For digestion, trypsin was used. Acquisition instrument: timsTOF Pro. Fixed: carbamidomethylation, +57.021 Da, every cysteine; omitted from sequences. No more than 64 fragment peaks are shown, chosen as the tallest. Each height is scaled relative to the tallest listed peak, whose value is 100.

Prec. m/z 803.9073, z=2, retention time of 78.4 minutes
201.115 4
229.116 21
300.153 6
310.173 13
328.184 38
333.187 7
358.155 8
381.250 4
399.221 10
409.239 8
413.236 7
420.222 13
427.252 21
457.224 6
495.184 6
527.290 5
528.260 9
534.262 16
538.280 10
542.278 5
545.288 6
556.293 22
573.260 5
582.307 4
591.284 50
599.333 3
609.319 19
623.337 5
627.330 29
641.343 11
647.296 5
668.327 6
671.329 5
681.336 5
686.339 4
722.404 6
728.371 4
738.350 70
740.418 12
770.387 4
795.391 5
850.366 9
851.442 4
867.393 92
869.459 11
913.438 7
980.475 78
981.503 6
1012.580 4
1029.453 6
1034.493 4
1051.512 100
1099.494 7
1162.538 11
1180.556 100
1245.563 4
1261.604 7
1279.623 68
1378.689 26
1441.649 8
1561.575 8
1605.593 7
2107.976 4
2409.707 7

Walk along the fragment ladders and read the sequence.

A precursor at m/z 803.9073 with charge 2+ means a neutral mass of 1605.800 Da.

y series from the C-terminal end, starting value H2O + H+ (19.018):
y2 333.187: +314.169 = a mass that would fit K + W
y3 420.222: +87.035 = S
y4 534.262: +114.040 = N
y5 591.284: +57.022 = G
y6 738.350: +147.066 = F
y7 867.393: +129.043 = E
y8 980.475: +113.082 = L/I
y9 1051.512: +71.037 = A
y10 1180.556: +129.044 = E
y11 1279.623: +99.067 = V
y12 1378.689: +99.066 = V
Delta mass, final y ion to intact peptide (MH+): 228.12 = a mass that would fit D + L/I, or E + V

Series: b; read from: N-terminus; start: a proton (1.007):
b2 229.116: +228.109 = a mass that would fit D + L/I, or E + V, or M + P
b3 328.184: +99.068 = V
b4 427.252: +99.068 = V
b5 556.293: +129.041 = E
b6 627.330: +71.037 = A
b7 740.418: +113.088 = L/I
b8 869.459: +129.041 = E

From these steps alone: [228.109]VVEALEFGNS[314.169]. Leu and Ile weigh the same, so both are written L.

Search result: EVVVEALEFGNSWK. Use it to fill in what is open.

228.109 Da is EV, whose residues add up to 228.111.
314.169 Da is WK, whose residues add up to 314.174.
Calculated mass 1605.804 Da; observed 1605.800 Da.

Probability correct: 99%
Fragment assignments: 229.116: b2, 300.153: int. VEA, 310.173: b3-18, 328.184: b3, 333.187: y2, 399.221: int. VVEA, 409.239: b4-18, 413.236: int. VEAL, 420.222: y3, 427.252: b4, 534.262: y4, 538.280: b5-18, 556.293: b5, 591.284: y5, 599.333: a6, 609.319: b6-18, 627.330: b6, 681.336: y12-17(2+), 722.404: b7-18, 738.350: y6, 740.418: b7, 795.391: precursor-17(2+), 850.366: y7-17, 851.442: b8-18, 867.393: y7, 869.459: b8, 980.475: y8, 1034.493: y9-17, 1051.512: y9, 1162.538: y10-18, 1180.556: y10, 1261.604: y11-18, 1279.623: y11, 1378.689: y12